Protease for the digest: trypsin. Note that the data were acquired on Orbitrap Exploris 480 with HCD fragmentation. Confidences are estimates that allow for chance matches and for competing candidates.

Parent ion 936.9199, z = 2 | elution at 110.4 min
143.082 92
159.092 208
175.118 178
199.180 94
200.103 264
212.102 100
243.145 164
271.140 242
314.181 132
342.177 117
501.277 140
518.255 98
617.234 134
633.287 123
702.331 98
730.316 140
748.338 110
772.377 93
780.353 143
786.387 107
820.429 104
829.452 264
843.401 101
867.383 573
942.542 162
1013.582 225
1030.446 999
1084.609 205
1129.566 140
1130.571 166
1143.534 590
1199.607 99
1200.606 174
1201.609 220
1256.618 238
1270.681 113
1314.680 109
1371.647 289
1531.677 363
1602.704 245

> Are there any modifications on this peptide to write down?
Yes, as follows: carbamidomethylation on C6.

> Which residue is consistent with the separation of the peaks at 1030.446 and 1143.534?
A residue mass of 113.084, that of leucine or isoleucine (L/I), matches the observed gap of 113.088.

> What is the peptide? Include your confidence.
AAGAAC(cam)DLLYSFDDVER [near certain, 99%]

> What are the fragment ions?
- y1, 175.118
- y4, 518.255
- y5, 633.287
- y6, 780.353
- y7, 867.383
- y8, 1030.446
- y9, 1143.534
- y10, 1256.618
- y11, 1371.647
- y12, 1531.677
- y13, 1602.704
- b2, 143.082
- b3, 200.103
- b4, 271.140
- b5, 342.177
- b7, 617.234
- b8, 730.316
- b9, 843.401
- a4, 243.145
- a5, 314.181

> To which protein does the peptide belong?
Dihydroxyacetone kinase (dhaKp12, Q1M476, Rhizobium johnstonii), residues 163 to 179 (not unique: other genes encoding it, 4).

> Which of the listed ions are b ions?
b2, b3, b4, b5, b7, b8 and b9.

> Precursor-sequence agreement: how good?
From the calculated m/z, 936.9253, an error of -5.7 ppm follows.